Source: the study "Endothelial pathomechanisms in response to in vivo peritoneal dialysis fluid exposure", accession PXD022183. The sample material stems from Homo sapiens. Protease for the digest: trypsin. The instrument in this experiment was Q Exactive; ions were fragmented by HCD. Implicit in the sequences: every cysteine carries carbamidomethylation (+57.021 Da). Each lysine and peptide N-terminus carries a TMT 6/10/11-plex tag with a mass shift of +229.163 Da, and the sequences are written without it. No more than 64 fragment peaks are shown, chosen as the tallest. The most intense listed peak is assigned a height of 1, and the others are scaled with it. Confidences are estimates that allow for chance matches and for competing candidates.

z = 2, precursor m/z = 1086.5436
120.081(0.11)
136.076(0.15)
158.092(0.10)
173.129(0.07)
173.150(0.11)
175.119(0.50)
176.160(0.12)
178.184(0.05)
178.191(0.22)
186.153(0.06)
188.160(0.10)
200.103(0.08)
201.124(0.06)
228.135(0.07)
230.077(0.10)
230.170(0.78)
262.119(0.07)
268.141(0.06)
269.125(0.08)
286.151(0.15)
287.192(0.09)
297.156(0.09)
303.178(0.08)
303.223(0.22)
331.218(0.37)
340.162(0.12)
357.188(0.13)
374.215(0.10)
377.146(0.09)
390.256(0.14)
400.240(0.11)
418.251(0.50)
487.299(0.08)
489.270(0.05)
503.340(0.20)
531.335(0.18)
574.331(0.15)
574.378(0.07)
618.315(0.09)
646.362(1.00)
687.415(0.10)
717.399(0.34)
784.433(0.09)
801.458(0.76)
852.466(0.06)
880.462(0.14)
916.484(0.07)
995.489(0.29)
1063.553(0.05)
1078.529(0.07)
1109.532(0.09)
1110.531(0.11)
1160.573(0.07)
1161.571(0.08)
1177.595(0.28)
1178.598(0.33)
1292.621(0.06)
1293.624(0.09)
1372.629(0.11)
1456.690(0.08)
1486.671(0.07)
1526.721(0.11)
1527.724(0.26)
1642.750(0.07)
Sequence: TSIDAYDNFDNISLAQR
Certainty: secure
Calculated mass: 2171.0698 Da
Precursor error: +1.3 ppm
Bonds covered: 16 of 16
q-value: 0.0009
From protein: Clathrin heavy chain 1 (CLTC, Q00610)
Organism: Homo sapiens
Order not shown by the fragments: none
Explained peaks: y1 at 175.119; y2 at 303.178; y3 at 374.215; y4 at 487.299; y5 at 574.331; y6 at 687.415; y7 at 801.458; y8 at 916.484; y9 at 1063.553; y10 at 1177.595; y11 at 1292.621; y13 at 1526.721; b1 at 331.218; b2 at 418.251; b3 at 531.335; b4 at 646.362; b5 at 717.399; b6 at 880.462; b7 at 995.489; b8 at 1109.532; y1-NH3 at 158.092; y2-NH3 at 286.151; y3-NH3 at 357.188; y7-NH3 at 784.433; y10-NH3 at 1160.573; b2-H2O at 400.240; a1 at 303.223; a2 at 390.256; a3 at 503.340; a6 at 852.466; SI-CO internal at 173.129; AQ internal at 200.103; SI internal at 201.124; NI internal at 228.135; DN internal at 230.077; NF internal at 262.119; DNF internal at 377.146; immonium F at 120.081; immonium Y at 136.076; tag ion at 230.170; b8 M+1 at 1110.531; y10-NH3 M+1 at 1161.571; y10 M+1 at 1178.598; y11 M+1 at 1293.624